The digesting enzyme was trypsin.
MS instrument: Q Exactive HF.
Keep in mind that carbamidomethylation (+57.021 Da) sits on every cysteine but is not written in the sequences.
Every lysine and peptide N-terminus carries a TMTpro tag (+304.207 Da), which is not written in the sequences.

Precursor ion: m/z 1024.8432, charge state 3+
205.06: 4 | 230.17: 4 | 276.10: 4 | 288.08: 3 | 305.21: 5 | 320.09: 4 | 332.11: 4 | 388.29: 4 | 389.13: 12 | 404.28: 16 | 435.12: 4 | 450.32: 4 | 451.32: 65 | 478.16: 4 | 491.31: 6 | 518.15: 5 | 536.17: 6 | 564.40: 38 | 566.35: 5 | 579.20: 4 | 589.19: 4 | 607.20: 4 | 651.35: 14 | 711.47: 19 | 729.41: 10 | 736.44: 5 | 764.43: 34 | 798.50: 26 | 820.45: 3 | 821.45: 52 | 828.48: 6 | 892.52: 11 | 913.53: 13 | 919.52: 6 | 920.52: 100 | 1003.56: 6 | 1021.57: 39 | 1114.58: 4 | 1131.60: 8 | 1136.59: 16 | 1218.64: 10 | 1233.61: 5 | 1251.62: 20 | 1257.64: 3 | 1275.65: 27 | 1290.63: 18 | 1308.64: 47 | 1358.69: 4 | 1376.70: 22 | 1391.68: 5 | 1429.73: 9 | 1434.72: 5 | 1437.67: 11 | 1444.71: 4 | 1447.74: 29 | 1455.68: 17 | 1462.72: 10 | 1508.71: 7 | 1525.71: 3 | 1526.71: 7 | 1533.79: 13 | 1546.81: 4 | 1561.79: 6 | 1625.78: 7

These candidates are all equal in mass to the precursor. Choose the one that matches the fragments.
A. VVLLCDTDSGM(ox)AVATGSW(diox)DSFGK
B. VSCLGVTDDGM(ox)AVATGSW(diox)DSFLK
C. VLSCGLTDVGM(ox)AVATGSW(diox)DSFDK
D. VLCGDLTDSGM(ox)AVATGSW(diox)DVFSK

B.

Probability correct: 0.90
Peak labels:
* 920.52 = b6
* 451.32 = y1
* 821.45 = b5
* 1308.64 = b10
* 1021.57 = b7
* 564.40 = y2
* 764.43 = b4
* 1447.74 = y10
* 1275.65 = y8
* 798.50 = y4
* 1376.70 = y9
* 1251.62 = b9
* 711.47 = y3
* 1290.63 = b10-H2O
* 1455.68 = b11
* 404.28 = b1
* 1136.59 = b8
* 651.35 = b3
* 913.53 = y5
* 389.13 = int TDDG
* 892.52 = a6
* 1437.67 = b11-H2O
* 1462.72 = b12-CH4SO
* 1218.64 = y7
* 1429.73 = y10-H2O
* 1131.60 = y6
* 1625.78 = b13
* 1526.71 = b12
* 1508.71 = b12-H2O
* 1561.79 = b13-CH4SO
* 491.31 = b2
* 1003.56 = b7-H2O
* 1233.61 = b9-H2O
* 305.21 = tag ion
* 736.44 = a4
* 1391.68 = b11-CH4SO
* 435.12 = int DDGM(ox)
* 332.11 = int TDD
* 1114.58 = y6-NH3
* 320.09 = int DGM(ox)
* 1358.69 = y9-H2O
* 1546.81 = y11
* 205.06 = int GM(ox)
* 478.16 = int GSW(diox)D
* 276.10 = int GM(ox)A
* 1257.64 = y8-H2O
* 288.08 = int DDG